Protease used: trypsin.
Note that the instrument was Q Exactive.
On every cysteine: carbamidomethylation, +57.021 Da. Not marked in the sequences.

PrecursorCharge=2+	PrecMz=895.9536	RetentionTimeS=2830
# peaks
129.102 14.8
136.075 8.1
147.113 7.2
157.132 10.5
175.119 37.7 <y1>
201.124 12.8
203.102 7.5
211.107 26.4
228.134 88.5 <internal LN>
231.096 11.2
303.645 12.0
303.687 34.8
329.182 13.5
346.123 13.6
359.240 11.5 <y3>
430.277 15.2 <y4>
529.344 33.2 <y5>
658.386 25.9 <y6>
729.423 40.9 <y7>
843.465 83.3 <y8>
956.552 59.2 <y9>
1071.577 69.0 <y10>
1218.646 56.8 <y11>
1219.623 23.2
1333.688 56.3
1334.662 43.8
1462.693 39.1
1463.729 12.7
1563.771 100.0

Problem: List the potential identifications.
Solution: IQTDDFDLNAEVAALR (high)

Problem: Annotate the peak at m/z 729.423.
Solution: Ion: y7. m/z: 729.423. Corresponds to the last 7 residues (AEVAALR), charge 1+.

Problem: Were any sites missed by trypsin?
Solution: No site was missed.